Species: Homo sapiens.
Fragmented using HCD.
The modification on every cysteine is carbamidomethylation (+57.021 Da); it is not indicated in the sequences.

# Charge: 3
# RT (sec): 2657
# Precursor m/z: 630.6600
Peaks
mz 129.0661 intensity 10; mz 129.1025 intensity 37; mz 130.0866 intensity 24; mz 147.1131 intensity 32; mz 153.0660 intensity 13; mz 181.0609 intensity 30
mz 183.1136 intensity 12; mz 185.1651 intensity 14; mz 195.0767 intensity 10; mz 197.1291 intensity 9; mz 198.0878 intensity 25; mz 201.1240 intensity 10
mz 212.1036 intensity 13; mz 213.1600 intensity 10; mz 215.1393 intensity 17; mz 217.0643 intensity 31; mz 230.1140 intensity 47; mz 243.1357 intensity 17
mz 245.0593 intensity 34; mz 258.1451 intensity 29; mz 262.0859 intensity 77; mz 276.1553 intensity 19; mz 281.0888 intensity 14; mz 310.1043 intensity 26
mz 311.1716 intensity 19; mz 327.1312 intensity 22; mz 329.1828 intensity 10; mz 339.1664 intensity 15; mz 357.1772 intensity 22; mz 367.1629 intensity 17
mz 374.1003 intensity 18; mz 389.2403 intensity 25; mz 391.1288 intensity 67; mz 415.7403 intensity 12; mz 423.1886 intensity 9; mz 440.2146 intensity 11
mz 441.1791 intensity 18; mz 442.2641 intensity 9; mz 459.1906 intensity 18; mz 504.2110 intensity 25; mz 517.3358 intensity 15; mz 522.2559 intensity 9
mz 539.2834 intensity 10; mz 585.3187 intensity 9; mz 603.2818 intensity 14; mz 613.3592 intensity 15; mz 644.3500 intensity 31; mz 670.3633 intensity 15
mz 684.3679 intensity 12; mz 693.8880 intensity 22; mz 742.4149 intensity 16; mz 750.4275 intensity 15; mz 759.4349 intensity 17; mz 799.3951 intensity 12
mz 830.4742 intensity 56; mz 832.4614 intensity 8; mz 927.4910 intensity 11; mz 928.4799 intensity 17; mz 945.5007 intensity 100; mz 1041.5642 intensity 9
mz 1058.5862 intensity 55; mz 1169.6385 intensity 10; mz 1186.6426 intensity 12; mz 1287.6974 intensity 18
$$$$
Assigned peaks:
y(1)-H2O	129.1025
y(1)-NH3	130.0866
y(1)	147.1131
int VT-H2O	183.1136
int IV-CO	185.1651
b(2)-CH4SO	198.0878
int VT	201.1240
int TQ-H2O	212.1036
int IV	213.1600
int EI-CO	215.1393
int TQ	230.1140
int EI	243.1357
b(2)-NH3	245.0593
y(2)-H2O	258.1451
b(2)	262.0859
y(2)	276.1553
int VTQ-H2O	311.1716
b(3)-CH4SO	327.1312
int VTQ	329.1828
int NEI-H2O	339.1664
int NEI	357.1772
b(3)-NH3	374.1003
y(3)	389.2403
b(3)	391.1288
y(7)²⁺	415.7403
b(4)-CH4SO	440.2146
int IVTQ	442.2641
b(4)	504.2110
y(4)	517.3358
b(5)-CH4SO	539.2834
y(10)-NH3²⁺	585.3187
b(5)	603.2818
y(11)²⁺	644.3500
y(12)²⁺	693.8880
y(6)-NH3	742.4149
y(13)²⁺	750.4275
y(6)	759.4349
b(14)-NH3²⁺	799.3951
y(7)	830.4742
y(8)-H2O	927.4910
y(8)-NH3	928.4799
y(8)	945.5007
y(9)-NH3	1041.5642
y(9)	1058.5862
y(10)	1186.6426
y(11)	1287.6974
Candidate: M(+15.99)NEIVTQIDAQNKLEK
Certainty: 99%
Molecular formula: C79H136N22O29S; Monoisotopic mass: 1888.9564 Da; Share of listed intensity explained: 80%; Protein: AP-3 complex subunit sigma-1 (AP3S1, Q92572)